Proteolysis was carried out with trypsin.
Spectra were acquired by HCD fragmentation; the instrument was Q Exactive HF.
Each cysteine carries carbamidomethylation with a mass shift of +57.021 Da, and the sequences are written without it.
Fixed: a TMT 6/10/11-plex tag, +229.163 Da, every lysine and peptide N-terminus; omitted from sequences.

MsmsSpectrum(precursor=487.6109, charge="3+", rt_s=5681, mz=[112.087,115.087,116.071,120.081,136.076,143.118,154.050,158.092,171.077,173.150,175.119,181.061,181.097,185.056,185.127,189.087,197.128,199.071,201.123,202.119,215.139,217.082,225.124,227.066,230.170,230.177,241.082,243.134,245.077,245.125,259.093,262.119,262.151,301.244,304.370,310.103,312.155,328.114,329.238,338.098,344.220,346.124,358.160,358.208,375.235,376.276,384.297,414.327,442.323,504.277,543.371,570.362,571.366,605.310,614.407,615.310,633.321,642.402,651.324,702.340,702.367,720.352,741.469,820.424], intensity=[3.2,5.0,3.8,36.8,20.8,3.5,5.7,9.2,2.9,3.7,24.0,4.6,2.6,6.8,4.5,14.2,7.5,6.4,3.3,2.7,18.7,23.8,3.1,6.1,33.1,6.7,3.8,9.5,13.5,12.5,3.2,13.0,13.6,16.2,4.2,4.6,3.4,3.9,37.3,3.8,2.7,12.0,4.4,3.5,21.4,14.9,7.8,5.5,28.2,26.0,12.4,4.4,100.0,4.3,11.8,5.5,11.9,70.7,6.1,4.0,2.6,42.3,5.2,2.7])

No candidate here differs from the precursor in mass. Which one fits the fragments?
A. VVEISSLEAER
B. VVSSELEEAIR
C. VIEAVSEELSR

(C)
Matched b and y ion counts: 2 for A, 2 for B and 11 for C.

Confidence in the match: 0.99
Peak identities:
175.119: y1
262.151: y2
375.235: y3
504.277: y4
633.321: y5
720.352: y6
329.238: b1
442.323: b2
571.366: b3
642.402: b4
741.469: b5
158.092: y1-17
245.125: y2-17
358.208: y3-17
615.310: y5-18
702.340: y6-18
301.244: a1
414.327: a2
543.371: a3
614.407: a4
189.087: int. SE-28
199.071: int. SE-18
201.123: int. LS
215.139: int. IE-28
217.082: int. SE
225.124: int. IE-18
241.082: int. EE-18
243.134: int. IE
259.093: int. EE
328.114: int. SEE-18
346.124: int. SEE
112.087: immonium R-17
230.170: cleaved tag